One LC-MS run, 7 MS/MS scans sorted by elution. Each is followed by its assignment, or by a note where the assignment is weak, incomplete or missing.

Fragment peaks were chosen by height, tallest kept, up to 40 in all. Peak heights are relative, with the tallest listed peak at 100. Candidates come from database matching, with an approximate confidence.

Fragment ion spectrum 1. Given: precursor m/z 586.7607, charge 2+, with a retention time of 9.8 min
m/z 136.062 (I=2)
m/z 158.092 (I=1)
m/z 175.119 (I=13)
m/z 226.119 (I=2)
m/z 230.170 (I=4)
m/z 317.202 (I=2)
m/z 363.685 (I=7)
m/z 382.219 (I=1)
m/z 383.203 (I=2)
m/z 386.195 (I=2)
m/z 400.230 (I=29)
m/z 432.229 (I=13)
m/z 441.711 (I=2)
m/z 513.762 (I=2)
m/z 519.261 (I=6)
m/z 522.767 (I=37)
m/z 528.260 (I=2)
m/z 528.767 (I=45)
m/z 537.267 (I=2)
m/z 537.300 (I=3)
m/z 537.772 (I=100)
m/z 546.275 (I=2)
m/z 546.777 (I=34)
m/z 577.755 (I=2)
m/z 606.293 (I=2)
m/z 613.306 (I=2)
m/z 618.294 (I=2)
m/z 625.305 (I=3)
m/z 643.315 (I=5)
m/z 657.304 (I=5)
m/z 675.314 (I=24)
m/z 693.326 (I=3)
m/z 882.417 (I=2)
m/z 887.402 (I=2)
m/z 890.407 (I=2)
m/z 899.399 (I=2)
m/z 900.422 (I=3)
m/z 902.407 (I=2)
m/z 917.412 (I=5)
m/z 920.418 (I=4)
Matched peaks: 175.119 = y1; 400.230 = y3; 317.202 = b1; 432.229 = b2; 519.261 = b3; 606.293 = b4; 158.092 = y1-NH3; 382.219 = y3-H2O; 383.203 = y3-NH3; 643.315 = y6-H3PO4; 675.314 = b5-H3PO4; 900.422 = b7-H3PO4; 537.772 = precursor-H3PO4^2; 577.755 = precursor-H2O^2; 226.119 = internal PQ; 230.170 = intact tag
Proposed peptides:
1. [TMT6plex]-SDSSS[Phospho]PQR 0.99

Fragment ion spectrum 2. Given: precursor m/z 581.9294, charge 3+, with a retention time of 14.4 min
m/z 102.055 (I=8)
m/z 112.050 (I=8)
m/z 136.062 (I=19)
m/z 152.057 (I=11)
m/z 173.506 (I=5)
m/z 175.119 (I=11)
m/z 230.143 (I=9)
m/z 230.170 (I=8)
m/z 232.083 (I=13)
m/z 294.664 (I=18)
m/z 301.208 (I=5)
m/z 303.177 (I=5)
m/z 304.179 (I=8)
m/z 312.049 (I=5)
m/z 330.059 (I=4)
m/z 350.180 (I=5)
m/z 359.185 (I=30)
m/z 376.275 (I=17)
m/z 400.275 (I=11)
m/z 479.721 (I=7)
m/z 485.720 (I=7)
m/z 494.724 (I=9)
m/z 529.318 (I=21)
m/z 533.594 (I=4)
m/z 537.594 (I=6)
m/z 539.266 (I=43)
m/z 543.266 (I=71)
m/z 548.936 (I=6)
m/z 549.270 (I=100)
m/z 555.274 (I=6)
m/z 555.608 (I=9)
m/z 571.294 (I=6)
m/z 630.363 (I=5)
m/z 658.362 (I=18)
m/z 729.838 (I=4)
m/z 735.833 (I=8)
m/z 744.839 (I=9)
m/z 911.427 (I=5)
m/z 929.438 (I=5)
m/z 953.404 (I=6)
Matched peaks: 175.119 = y1; 303.177 = y2; 230.143 = y3^2; 294.664 = y4^2; 359.185 = y5^2; 301.208 = b1; 400.275 = b2; 529.318 = b3; 658.362 = b4; 571.294 = y4-NH3; 350.180 = y5-H2O^2; 494.724 = y8-H3PO4^2; 929.438 = b7-H3PO4; 630.363 = a4; 549.270 = precursor-H3PO4^3; 102.055 = imm. E; 230.170 = intact tag
Proposed peptides:
1. [TMT6plex]-AVEESS[Phospho]DEERQR 0.55
2. [TMT6plex]-AVEES[Phospho]SDEERQR 0.40
The peaks do not settle the modification site.

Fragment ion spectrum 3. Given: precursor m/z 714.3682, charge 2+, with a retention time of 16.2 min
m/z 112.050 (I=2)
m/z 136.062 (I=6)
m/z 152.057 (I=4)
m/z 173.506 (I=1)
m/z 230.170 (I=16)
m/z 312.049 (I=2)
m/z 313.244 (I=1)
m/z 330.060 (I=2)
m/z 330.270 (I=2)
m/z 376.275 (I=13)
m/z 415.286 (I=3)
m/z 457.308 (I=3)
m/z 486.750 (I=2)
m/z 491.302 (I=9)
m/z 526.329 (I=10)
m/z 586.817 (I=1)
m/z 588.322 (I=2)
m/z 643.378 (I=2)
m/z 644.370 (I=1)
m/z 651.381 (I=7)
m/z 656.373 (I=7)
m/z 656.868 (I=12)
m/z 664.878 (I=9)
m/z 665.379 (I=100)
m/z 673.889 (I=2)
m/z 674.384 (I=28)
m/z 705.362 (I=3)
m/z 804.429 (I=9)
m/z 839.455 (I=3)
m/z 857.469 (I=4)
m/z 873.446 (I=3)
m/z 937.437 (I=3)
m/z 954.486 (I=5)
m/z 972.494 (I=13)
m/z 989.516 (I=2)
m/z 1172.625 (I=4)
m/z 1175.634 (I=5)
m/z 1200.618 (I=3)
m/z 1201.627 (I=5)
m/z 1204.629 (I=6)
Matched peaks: 376.275 = y1; 491.302 = y2; 804.429 = y5; 457.308 = b2; 937.437 = b6; 588.322 = y3-H2O; 873.446 = y6-H3PO4; 526.329 = b3-H3PO4; 839.455 = b6-H3PO4; 954.486 = b7-H3PO4; 665.379 = precursor-H3PO4^2; 705.362 = precursor-H2O^2; 230.170 = intact tag
Proposed peptides:
1. [TMT6plex]-ARS[Phospho]PTDDK[TMT6plex] 0.99

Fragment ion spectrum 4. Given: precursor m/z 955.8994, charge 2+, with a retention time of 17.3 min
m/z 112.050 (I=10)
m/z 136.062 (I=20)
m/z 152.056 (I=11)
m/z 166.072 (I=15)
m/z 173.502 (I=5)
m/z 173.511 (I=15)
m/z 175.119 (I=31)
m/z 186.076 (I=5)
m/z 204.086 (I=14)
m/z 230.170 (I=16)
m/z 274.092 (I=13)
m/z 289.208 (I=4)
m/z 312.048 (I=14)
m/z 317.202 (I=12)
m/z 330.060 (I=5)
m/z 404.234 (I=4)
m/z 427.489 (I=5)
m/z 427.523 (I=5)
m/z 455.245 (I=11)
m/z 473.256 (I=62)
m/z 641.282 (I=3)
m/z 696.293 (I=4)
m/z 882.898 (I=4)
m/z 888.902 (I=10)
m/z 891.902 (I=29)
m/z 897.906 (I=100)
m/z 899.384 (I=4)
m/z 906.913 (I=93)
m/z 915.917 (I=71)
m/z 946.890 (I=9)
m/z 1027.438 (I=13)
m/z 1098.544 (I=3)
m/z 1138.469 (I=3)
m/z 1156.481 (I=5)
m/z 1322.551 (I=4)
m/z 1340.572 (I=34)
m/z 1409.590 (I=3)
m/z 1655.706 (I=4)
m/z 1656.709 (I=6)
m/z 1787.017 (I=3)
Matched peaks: 175.119 = y1; 641.282 = y5; 899.384 = y8; 1027.438 = y9; 1340.572 = y12; 317.202 = b1; 404.234 = b2; 1156.481 = b9; 1322.551 = y12-H2O; 1409.590 = y13-H3PO4; 473.256 = b3-H3PO4; 1138.469 = b9-H2O; 289.208 = a1; 906.913 = precursor-H3PO4^2; 946.890 = precursor-H2O^2; 230.170 = intact tag
Proposed peptides:
1. [TMT6plex]-SSS[Phospho]PSEQGSNSTYDR 0.98

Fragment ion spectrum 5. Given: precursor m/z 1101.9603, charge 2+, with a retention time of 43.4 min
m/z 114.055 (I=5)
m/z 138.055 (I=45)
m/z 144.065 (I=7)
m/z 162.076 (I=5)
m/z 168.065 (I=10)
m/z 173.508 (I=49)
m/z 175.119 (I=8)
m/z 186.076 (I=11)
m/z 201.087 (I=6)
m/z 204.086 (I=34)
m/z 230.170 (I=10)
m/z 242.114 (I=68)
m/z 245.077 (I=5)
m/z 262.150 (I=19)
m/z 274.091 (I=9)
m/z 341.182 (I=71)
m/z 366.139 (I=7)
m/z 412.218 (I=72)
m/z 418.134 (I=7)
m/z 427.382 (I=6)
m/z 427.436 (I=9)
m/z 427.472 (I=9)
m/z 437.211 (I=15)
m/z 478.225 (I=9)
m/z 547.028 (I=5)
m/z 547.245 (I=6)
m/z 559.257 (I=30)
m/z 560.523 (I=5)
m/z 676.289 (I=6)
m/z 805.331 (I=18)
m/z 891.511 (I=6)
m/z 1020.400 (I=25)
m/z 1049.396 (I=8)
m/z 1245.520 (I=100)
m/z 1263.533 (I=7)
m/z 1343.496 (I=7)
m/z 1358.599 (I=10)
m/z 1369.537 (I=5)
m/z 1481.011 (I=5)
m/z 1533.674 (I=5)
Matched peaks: 175.119 = y1; 262.150 = y2; 478.225 = y4; 1343.496 = y11; 114.055 = b1; 242.114 = b2; 341.182 = b3; 412.218 = b4; 559.257 = b5; 547.245 = y5-H3PO4; 676.289 = y6-H3PO4; 805.331 = y7-H3PO4; 1049.396 = y9-H3PO4; 1245.520 = y11-H3PO4; 1358.599 = y12-H3PO4; 245.077 = internal ED
Proposed peptides:
1. [Acetyl]-AQVAM[Oxidation]STLPVEDEES[Phospho]SESR 0.90
2. [Acetyl]-AQVAM[Oxidation]STLPVEDEESS[Phospho]ESR 0.05
The peaks do not settle the modification site.

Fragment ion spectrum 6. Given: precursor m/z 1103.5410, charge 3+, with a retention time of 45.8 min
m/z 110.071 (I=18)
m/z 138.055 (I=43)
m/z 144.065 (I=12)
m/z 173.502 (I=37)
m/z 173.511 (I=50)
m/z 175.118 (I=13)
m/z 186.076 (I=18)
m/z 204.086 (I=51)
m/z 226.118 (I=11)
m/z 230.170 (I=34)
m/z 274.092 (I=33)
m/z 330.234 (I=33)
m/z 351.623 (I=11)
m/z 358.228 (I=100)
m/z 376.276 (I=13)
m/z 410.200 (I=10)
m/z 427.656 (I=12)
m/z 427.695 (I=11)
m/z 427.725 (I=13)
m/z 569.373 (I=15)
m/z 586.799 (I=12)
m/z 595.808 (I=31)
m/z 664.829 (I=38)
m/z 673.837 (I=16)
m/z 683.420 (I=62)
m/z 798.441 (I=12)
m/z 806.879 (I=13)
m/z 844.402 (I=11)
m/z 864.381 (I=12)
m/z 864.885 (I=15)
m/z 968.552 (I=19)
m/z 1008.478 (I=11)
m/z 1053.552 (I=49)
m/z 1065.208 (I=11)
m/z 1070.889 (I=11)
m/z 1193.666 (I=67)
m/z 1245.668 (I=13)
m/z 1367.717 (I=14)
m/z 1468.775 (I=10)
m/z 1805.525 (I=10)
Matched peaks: 175.118 = y1; 569.373 = y5; 683.420 = y6; 798.441 = y7; 968.552 = y9; 1193.666 = y11; 1367.717 = y13; 1468.775 = y14; 358.228 = b1; 1053.552 = b8; 595.808 = b9^2; 864.381 = b14^2; 586.799 = b9-H2O^2; 673.837 = b11-H3PO4^2; 330.234 = a1; 1070.889 = precursor-H3PO4^3; 226.118 = internal PQ; 110.071 = imm. H; 230.170 = intact tag; 864.885 = b14^2 13C
Proposed peptides:
1. [TMT6plex]-QPPGTQQSHSS[Phospho]PGEITSSPQGLDNPALLR 0.70
2. [TMT6plex]-QPPGTQQSHS[Phospho]SPGEITSSPQGLDNPALLR 0.20
The peaks do not settle the modification site.

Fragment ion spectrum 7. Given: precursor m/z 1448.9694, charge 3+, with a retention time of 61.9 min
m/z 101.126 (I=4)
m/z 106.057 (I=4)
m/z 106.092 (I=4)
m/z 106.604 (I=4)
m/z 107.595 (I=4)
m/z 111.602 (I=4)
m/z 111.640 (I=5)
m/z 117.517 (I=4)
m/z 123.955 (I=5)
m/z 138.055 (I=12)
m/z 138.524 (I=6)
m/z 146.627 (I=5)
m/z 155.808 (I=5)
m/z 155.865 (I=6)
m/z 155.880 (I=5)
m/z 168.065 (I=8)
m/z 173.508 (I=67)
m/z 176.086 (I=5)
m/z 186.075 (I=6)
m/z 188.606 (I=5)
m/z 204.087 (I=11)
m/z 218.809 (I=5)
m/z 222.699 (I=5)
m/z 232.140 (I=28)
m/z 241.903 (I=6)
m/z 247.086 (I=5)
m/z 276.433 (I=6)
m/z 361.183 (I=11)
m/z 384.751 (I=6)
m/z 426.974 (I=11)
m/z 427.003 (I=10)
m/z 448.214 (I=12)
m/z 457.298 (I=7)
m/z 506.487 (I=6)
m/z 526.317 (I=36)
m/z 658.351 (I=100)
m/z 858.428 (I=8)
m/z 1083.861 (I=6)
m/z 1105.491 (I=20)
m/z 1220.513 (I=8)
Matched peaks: 232.140 = y2; 361.183 = y3; 448.214 = y4; 658.351 = y6; 858.428 = y8; 1105.491 = y10; 1220.513 = y11; 457.298 = b2; 526.317 = b3-H3PO4
Proposed peptides:
1. [TMT6plex]-NLS[Phospho]PSQEEAGLEDGVSGEISDTELEQTDSC[Carbamidomethyl]AEPLSEGR 0.55

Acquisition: This one is from Homo sapiens. SDS lysis of frozen tumour tissue, pooling per subgroup, trypsin digestion, TMT 4-plex labelling, basic pH RP fractionation into 12 fractions, TiO2 phosphopeptide enrichment; nanoLC-MS/MS on Orbitrap Fusion/Velos, HCD, data-dependent. Conditions of this sample: material: pituitary tumour tissue; clinical group: non-functioning pituitary tumour; extract: TiO2 phosphopeptide enrichment; tmt channels: non-invasive/non-recurrent (126), invasive (127, 129), recurrent (130); fraction: bRPLC fraction 9. The sample was digested using trypsin. Method used for fragmentation: HCD.